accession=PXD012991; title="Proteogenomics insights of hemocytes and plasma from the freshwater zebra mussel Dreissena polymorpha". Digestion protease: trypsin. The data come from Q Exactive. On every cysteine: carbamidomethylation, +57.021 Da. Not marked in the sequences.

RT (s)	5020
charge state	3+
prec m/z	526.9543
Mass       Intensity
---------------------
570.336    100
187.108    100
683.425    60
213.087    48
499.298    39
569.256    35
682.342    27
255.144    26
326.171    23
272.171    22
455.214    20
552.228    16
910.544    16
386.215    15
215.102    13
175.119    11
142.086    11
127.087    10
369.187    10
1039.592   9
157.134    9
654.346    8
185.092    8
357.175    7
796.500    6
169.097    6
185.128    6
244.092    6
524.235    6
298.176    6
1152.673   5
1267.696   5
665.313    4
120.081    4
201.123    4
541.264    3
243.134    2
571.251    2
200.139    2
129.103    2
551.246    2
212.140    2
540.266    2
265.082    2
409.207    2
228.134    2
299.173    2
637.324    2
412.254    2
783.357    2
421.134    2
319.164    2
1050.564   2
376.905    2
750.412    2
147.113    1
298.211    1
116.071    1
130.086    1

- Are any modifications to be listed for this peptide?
  No.

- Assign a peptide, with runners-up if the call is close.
  DVPDIENILALNPR, probability 0.99

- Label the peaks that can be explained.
  y1 +R 175.119
y2 +P 272.171
y3 +N 386.215
y4 +L 499.298
y5 +A 570.336
y6 +L 683.425
y7 +I 796.500
y8 +N 910.544
y9 +E 1039.592
y10 +I 1152.673
y11 +D 1267.696
b2 +DV 215.102
b5 +PDI 540.266
b7 +EN 783.357
y2-NH3 255.144
y3-NH3 369.187
a2 187.108
internal LA-CO 157.134
internal PD-CO 185.092
internal LA 185.128
internal NI-CO 200.139
internal PD 213.087
internal NI 228.134
internal IE 243.134
internal EN 244.092
internal ILA 298.211
internal ALN 299.173
internal PDI 326.171
internal IEN 357.175
internal NILA 412.254
internal PDIE 455.214
internal PDIEN 569.256
internal PDIENI 682.342

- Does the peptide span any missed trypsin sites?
  No missed cleavages.

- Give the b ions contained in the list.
  b2, b5 and b7.

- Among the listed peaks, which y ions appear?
  y1, y2, y3, y4, y5, y6, y7, y8, y9, y10 and y11.

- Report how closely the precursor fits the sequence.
  Theory gives m/z 526.9544; the error is then -0.2 ppm.